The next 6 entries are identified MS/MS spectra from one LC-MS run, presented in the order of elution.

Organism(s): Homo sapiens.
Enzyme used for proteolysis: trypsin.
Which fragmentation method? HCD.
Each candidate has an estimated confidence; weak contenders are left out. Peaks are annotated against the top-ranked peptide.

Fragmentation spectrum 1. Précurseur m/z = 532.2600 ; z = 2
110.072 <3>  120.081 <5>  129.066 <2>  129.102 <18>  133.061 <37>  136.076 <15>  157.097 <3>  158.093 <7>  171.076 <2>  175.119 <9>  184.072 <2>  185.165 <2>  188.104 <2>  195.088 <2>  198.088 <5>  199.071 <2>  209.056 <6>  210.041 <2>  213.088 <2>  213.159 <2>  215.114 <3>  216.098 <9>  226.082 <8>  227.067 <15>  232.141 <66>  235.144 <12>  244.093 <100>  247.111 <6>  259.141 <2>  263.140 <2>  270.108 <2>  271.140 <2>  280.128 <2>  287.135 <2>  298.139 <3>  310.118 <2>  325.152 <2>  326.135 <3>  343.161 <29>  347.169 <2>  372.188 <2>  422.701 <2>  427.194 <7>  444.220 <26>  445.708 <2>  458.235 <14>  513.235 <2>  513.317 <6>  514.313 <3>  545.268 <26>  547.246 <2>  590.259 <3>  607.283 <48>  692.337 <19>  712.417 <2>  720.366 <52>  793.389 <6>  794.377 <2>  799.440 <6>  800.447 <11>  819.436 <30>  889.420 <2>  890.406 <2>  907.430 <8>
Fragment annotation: 244.093 = b2, 232.141 = y2, 720.366 = y6, 607.283 = y5, 819.436 = y7, 343.161 = b3, 444.220 = y4, 227.067 = b2-NH3, 136.076 = imm Y, 216.098 = a2, 175.119 = y1, 226.082 = b2-H2O, 158.093 = y1-NH3, 427.194 = y4-NH3, 590.259 = y5-NH3, 215.114 = y2-NH3, 326.135 = b3-NH3, 213.088 = internal PD, 213.159 = internal VI, 347.169 = y3, 325.152 = b3-H2O, 185.165 = internal VI-CO, 270.108 = internal PDG
Rank 1: DQVIYPDGR via the M+1 peak, probable
Molecular formula: C46H71N13O16 | Calculated monoisotopic mass: 1061.5142 Da | Backbone bonds with an ion: 7 of 8 | Observed mass: 1062.505 Da (M+1 peak)

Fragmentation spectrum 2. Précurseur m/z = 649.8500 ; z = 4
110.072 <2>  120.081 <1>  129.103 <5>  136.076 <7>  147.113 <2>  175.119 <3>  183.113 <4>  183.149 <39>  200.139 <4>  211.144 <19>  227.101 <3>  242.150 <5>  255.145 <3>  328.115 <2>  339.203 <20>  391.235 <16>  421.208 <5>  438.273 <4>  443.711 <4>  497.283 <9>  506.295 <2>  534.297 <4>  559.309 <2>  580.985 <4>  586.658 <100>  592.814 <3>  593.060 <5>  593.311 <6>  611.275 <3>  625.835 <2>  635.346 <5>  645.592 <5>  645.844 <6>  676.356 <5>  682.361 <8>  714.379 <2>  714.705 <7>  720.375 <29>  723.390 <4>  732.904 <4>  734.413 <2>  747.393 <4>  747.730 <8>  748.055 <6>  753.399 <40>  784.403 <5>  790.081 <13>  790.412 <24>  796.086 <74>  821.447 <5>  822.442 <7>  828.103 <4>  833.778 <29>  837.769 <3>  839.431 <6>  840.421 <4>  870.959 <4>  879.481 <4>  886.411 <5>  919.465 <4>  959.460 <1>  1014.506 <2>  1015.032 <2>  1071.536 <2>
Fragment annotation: 586.658 = y14+++, 796.086 = y20+++, 753.399 = y19+++, 183.149 = a2, 720.375 = y18+++, 833.778 = y21+++, 339.203 = b3, 211.144 = b2, 497.283 = y4, 682.361 = y17+++, 136.076 = imm Y, 839.431 = b8, 645.844 = precursor-NH3++++ isotope, 645.592 = precursor-NH3++++, 676.356 = y11++, 242.150 = internal LQ, 635.346 = b6-H2O, 732.904 = y12++, 723.390 = y6-NH3, 438.273 = b4, 879.481 = y14++, 175.119 = y1, 255.145 = y2-NH3, 110.072 = imm H, 959.460 = b9-NH3
Rank 1: PLQVNTADHRIYSYVVSRPQPR, probable
Molecular formula: C115H182N36O33 | Calculated monoisotopic mass: 2595.3670 Da | Backbone bonds with an ion: 10 of 21 | Observed mass: 2595.371 Da

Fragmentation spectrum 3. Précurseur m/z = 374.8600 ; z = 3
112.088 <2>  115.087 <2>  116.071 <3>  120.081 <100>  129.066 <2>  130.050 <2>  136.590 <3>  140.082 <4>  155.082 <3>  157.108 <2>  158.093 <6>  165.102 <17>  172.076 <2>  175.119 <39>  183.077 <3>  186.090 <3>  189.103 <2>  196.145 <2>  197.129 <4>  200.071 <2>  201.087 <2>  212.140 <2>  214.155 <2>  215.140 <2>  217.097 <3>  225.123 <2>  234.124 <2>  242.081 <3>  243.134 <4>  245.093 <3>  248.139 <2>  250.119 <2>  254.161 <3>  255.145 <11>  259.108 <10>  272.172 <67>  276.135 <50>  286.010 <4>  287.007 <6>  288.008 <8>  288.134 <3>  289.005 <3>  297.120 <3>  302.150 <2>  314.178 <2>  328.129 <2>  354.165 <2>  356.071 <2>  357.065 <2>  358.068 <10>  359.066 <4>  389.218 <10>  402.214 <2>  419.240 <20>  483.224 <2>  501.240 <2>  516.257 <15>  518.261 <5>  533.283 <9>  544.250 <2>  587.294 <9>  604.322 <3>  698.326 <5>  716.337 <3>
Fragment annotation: 120.081 = imm F, 272.172 = y2, 276.135 = b2, 175.119 = y1, 419.240 = y3, 516.257 = y4-NH3, 255.145 = y2-NH3, 259.108 = b2-NH3, 389.218 = b3, 587.294 = y5-NH3, 533.283 = y4, 158.093 = y1-NH3, 518.261 = b4, 243.134 = internal IE, 183.077 = internal EA-H2O, 604.322 = y5, 136.590 = y2++, 716.337 = y6-NH3, 254.161 = y2-H2O, 186.090 = internal AN, 112.088 = imm R-NH3, 215.140 = internal IE-CO, 225.123 = internal IE-H2O, 402.214 = y3-NH3, 248.139 = a2, 501.240 = b4-NH3, 201.087 = internal EA, 157.108 = y1-H2O
Rank 1: FQIEANFPR via the M+1 peak, probable
Molecular formula: C52H76N14O14 | Calculated monoisotopic mass: 1120.5665 Da | Backbone bonds with an ion: 7 of 8 | Observed mass: 1121.558 Da (M+1 peak)

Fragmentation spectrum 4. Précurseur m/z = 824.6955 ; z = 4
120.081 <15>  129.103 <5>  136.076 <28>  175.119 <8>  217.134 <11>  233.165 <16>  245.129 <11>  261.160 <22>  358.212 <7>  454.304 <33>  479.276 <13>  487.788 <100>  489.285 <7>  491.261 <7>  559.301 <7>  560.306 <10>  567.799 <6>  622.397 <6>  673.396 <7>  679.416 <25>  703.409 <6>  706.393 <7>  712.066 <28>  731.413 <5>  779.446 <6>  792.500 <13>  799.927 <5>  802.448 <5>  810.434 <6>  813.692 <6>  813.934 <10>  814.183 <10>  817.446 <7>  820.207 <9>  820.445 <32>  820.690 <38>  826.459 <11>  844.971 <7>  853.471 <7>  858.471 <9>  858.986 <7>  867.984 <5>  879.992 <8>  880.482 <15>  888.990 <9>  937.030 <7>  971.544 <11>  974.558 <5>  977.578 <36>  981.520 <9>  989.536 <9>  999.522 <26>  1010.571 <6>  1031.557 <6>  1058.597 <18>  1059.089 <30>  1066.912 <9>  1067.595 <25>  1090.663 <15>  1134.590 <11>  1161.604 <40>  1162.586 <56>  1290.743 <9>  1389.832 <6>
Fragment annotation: 487.788 = y8++, 1162.586 = b10, 1161.604 = b20++, 820.690 = precursor-NH3++++ isotope, 820.445 = precursor-NH3++++, 1059.089 = y18-NH3++, 136.076 = imm Y, 712.066 = y18+++, 999.522 = b9, 1067.595 = y18++, 261.160 = internal FL, 1058.597 = y18-H2O++, 233.165 = internal FL-CO, 880.482 = y15-NH3++, 120.081 = imm F, 479.276 = y8-NH3++, 217.134 = internal PF-CO, 245.129 = internal PF, 1134.590 = a10, 888.990 = y15++, 981.520 = b9-H2O, 879.992 = y15-H2O++, 175.119 = y1, 937.030 = y16-NH3++, 853.471 = y14++, 491.261 = b9-H2O++, 358.212 = internal PFL, 779.446 = y13-NH3++, 799.927 = y27++++, 731.413 = y12++
Rank 1: VSQALRENTYPFLAMIMLKDRRMTVVGR, probable
Molecular formula: C144H243N43O39S3 | Calculated monoisotopic mass: 3294.7515 Da | Backbone bonds with an ion: 8 of 27 | Observed mass: 3294.753 Da

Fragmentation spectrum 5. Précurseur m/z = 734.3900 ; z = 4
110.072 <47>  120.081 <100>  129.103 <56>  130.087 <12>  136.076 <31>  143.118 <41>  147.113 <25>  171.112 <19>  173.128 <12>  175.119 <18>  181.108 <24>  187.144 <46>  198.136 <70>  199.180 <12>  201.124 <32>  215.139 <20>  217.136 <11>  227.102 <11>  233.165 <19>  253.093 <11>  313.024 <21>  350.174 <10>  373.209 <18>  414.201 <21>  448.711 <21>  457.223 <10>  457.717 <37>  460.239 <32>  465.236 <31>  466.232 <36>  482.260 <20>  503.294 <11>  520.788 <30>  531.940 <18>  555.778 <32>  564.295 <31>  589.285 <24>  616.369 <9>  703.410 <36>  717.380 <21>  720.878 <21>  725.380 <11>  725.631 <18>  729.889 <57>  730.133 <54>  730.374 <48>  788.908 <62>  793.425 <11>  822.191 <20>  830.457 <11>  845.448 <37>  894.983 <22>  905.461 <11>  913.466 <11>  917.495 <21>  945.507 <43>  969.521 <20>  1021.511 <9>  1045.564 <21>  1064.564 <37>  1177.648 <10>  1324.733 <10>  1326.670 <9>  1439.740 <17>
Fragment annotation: 120.081 = imm F, 788.908 = y13++, 729.889 = precursor-H2O++++, 129.103 = y1-H2O, 730.133 = precursor-NH3++++, 110.072 = imm H, 187.144 = internal LT-CO, 945.507 = y16++, 845.448 = y14++, 1064.564 = y9, 457.717 = b7-H2O++, 201.124 = internal SL, 460.239 = y4, 465.236 = b3-H2O, 147.113 = y1, 589.285 = y5, 894.983 = y15++, 414.201 = b6-H2O++, 1045.564 = y18++, 917.495 = y8, 717.380 = y6, 215.139 = internal LT, 373.209 = y3, 1439.740 = y12, 173.128 = internal SL-CO, 130.087 = y1-NH3, 830.457 = y7, 253.093 = internal HD, 227.102 = internal PE, 1177.648 = y10, 350.174 = b5-H2O++
Rank 1: (+42.01)-RFHFSQSLTVIHDFLFSLKESPEK, probable
Molecular formula: C137H204N34O38 | Calculated monoisotopic mass: 2933.5076 Da | Backbone bonds with an ion: 15 of 23 | Observed mass: 2933.531 Da

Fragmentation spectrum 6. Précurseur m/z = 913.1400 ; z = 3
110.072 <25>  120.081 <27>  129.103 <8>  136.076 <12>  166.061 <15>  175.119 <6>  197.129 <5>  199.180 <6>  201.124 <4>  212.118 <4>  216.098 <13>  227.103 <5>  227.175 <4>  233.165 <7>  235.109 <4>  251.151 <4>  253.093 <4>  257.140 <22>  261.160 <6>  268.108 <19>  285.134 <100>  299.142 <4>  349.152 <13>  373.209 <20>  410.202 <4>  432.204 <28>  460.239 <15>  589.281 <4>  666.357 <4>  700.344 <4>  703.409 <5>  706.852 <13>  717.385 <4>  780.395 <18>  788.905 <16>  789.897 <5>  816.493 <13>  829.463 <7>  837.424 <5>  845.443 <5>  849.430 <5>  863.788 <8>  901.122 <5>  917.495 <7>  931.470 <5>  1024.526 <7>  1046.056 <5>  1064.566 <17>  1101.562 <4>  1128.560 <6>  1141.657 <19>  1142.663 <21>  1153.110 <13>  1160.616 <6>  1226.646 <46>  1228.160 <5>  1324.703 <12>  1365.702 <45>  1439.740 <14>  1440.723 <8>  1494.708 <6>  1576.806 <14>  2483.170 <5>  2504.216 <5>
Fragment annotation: 285.134 = b2, 1226.646 = y21++, 432.204 = b3, 120.081 = imm F, 110.072 = imm H, 257.140 = a2, 373.209 = y3, 780.395 = b13++, 1064.566 = y9, 788.905 = y13++, 460.239 = y4, 1439.740 = y12, 1576.806 = y13, 1153.110 = y20++, 706.852 = b12++, 216.098 = internal SQ, 1324.703 = y11, 129.103 = y1-H2O, 863.788 = y22+++, 233.165 = internal FL-CO, 917.495 = y8, 261.160 = internal FL, 1160.616 = b10, 845.443 = y14++, 227.103 = internal PE, 717.385 = y6, 589.281 = y5, 235.109 = internal FS, 700.344 = y6-NH3, 201.124 = internal SL, 251.151 = internal IH, 253.093 = internal HD
Rank 1: FHFSQSLTVIHDFLFSLKESPEK via the M+1 peak, probable
Molecular formula: C129H190N30O36 | Calculated monoisotopic mass: 2735.3959 Da | Backbone bonds with an ion: 14 of 22 | Observed mass: 2736.398 Da (M+1 peak)